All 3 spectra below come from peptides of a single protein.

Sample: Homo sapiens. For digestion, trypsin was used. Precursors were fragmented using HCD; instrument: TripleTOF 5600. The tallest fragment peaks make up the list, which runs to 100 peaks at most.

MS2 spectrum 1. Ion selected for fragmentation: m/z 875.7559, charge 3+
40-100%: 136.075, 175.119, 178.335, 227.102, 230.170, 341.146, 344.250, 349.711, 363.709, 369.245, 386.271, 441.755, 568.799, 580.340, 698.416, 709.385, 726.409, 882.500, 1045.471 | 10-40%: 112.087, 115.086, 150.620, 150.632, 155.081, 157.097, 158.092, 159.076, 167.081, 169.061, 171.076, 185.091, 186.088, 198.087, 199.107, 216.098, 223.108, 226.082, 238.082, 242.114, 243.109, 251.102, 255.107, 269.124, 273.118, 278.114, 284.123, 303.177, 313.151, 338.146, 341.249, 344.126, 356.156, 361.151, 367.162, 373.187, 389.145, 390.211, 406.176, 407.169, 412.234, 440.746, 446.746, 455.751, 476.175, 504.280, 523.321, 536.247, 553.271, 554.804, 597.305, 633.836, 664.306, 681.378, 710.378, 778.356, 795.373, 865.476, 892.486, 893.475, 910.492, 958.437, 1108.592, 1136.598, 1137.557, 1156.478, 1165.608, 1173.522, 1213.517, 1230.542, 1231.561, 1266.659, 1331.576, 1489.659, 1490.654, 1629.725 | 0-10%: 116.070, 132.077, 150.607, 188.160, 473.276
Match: [TMT6plex]-RPGGEPSPEGTTGQSYNQYSQR, probability 99%
Fragment annotation:
  175.119 y1
  303.177 y2
  390.211 y3
  553.271 y4
  795.373 y6
  958.437 y7
  1045.471 y8
  1173.522 y9
  1230.542 y10
  1489.659 y13
  386.271 b1
  726.409 b5
  363.709 b5(2+)
  412.234 b6(2+)
  910.492 b7
  455.751 b7(2+)
  504.280 b8(2+)
  1136.598 b9
  568.799 b9(2+)
  597.305 b10(2+)
  158.092 y1-NH3
  373.187 y3-NH3
  536.247 y4-NH3
  664.306 y5-NH3
  778.356 y6-NH3
  1213.517 y10-NH3
  523.321 b3-NH3
  580.340 b4-NH3
  709.385 b5-NH3
  892.486 b7-H2O
  893.475 b7-NH3
  446.746 b7-H2O(2+)
  698.416 a5
  882.500 a7
  1108.592 a9
  155.081 int PG
  157.097 int PS-CO
  159.076 int GT
  167.081 int PS-H2O
  185.091 int PS
  186.088 int GQ
  198.087 int QS-H2O
  199.107 int EP-CO
  216.098 int QS
  223.108 int SY-CO
  227.102 int EP
  243.109 int NQ
  251.102 int SY
  255.107 int GQS-H2O
  273.118 int GQS
  278.114 int YN
  284.123 int GEP
  341.146 int PGGE
  112.087 Imm-R-NH3
  136.075 Imm-Y
  230.170 cleaved tag
  1490.654 y13 iso1

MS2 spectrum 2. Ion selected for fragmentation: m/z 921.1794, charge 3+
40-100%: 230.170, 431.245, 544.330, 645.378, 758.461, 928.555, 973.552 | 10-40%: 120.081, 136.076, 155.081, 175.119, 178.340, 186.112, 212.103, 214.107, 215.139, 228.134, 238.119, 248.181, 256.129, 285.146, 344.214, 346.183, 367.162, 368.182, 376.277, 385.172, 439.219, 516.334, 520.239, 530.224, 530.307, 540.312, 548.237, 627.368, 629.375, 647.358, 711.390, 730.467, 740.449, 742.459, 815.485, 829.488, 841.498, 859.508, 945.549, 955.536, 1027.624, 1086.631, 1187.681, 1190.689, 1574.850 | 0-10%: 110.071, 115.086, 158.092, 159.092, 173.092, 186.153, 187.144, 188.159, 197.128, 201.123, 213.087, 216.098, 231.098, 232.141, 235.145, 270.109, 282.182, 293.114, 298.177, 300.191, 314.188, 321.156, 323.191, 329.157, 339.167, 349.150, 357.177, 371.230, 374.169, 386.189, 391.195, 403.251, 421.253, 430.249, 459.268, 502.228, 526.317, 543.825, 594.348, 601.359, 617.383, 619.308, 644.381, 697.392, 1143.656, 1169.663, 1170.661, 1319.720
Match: [TMT6plex]-NSITLTNLTPGTEYVVSIVALNGR, probability 99%
Fragment annotation:
  175.119 y1
  232.141 y2
  346.183 y3
  459.268 y4
  530.307 y5
  629.375 y6
  742.459 y7
  829.488 y8
  928.555 y9
  1027.624 y10
  1190.689 y11
  1319.720 y12
  1574.850 y15
  344.214 b1
  431.245 b2
  544.330 b3
  645.378 b4
  758.461 b5
  859.508 b6
  973.552 b7
  1086.631 b8
  1187.681 b9
  158.092 y1-NH3
  329.157 y3-NH3
  526.317 b3-H2O
  627.368 b4-H2O
  740.449 b5-H2O
  841.498 b6-H2O
  955.536 b7-H2O
  1169.663 b9-H2O
  1170.661 b9-NH3
  403.251 a2
  516.334 a3
  617.383 a4
  730.467 a5
  155.081 int PG
  187.144 int IT-CO
  197.128 int IT-H2O
  201.123 int SI
  213.087 int TE-H2O
  215.139 int IT
  216.098 int TN
  228.134 int NL
  231.098 int TE
  238.119 int TPG-H2O
  256.129 int TPG
  282.182 int VSI-H2O
  293.114 int EY
  300.191 int VSI
  357.177 int TPGT
  371.230 int SIVA
  385.172 int PGTE
  548.237 int PGTEY
  136.076 Imm-Y
  230.170 cleaved tag

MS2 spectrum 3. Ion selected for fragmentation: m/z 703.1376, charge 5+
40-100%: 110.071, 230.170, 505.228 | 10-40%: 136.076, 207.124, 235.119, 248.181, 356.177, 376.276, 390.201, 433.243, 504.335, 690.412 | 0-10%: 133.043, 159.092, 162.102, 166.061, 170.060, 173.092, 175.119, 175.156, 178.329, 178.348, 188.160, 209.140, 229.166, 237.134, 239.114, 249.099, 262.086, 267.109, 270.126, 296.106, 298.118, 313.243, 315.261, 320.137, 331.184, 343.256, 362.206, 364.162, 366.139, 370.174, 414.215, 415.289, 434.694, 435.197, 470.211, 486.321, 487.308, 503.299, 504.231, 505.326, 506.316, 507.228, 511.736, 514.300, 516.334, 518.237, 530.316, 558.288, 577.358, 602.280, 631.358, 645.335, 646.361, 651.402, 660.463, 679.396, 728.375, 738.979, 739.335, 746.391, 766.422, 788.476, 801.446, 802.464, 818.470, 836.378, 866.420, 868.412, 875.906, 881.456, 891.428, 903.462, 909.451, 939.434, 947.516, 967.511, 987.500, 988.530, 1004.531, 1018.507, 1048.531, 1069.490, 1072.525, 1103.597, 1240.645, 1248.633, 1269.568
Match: [TMT6plex]-C[Carbamidomethyl]DPHEATC[Carbamidomethyl]YDDGK[TMT6plex]TYHVGEQWQK[TMT6plex], probability 99%
Fragment annotation:
  376.276 y1
  504.335 y2
  690.412 y3
  818.470 y4
  947.516 y5
  1004.531 y6
  1103.597 y7
  1240.645 y8
  390.201 b1
  505.228 b2
  602.280 b3
  739.335 b4
  370.174 b4(2+)
  434.694 b5(2+)
  939.434 b6
  470.211 b6(2+)
  486.321 y2-H2O
  487.308 y2-NH3
  801.446 y4-NH3
  987.500 y6-NH3
  511.736 b7-H2O(2+)
  362.206 a1
  173.092 int AT
  207.124 int PH-CO
  209.140 int HV-CO
  235.119 int PH
  237.134 int HV
  239.114 int HE-CO
  249.099 int HE-H2O
  262.086 int TC[Carbamidomethyl]
  267.109 int HE
  364.162 int PHE
  415.289 int GK[TMT6plex]
  435.197 int PHEA
  516.334 int GK[TMT6plex]T
  530.316 int DGK[TMT6plex]
  631.358 int DGK[TMT6plex]T
  645.335 int DDGK[TMT6plex]
  679.396 int GK[TMT6plex]TY
  110.071 Imm-H
  133.043 Imm-C(cam)
  136.076 Imm-Y
  159.092 Imm-W
  230.170 cleaved tag

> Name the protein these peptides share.
Fibronectin (FN1, P02751).